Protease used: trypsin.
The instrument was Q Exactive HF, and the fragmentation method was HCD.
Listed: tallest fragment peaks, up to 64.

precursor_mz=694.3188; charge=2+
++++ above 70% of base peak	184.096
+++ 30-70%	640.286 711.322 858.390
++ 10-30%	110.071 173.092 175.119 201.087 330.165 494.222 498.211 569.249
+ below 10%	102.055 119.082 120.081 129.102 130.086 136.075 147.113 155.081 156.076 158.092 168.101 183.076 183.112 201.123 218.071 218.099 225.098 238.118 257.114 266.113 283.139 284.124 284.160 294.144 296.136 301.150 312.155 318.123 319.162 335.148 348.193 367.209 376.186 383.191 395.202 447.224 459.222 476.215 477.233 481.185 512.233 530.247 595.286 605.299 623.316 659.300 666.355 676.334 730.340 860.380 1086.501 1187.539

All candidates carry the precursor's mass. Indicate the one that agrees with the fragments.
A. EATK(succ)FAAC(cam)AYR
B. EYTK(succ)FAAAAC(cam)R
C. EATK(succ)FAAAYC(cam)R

C

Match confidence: high, 99%
Explained peaks: a1 at 102.055, Imm-F at 120.081, Imm-Y at 136.075, y1-NH3 at 158.092, a2 at 173.092, y1 at 175.119, b2-H2O at 183.076, b2 at 201.087, b3-H2O at 284.124, TK(succ)-H2O internal at 312.155, y2-NH3 at 318.123, TK(succ) internal at 330.165, y2 at 335.148, K(succ)F-CO internal at 348.193, K(succ)F internal at 376.186, K(succ)FA internal at 447.224, TK(succ)F-H2O internal at 459.222, TK(succ)F internal at 477.233, y3-NH3 at 481.185, y3 at 498.211, b4-H2O at 512.233, b4 at 530.247, y4 at 569.249, y5 at 640.286, b5-H2O at 659.300, y6 at 711.322, b6-H2O at 730.340, y7 at 858.390, y8 at 1086.501, y9 at 1187.539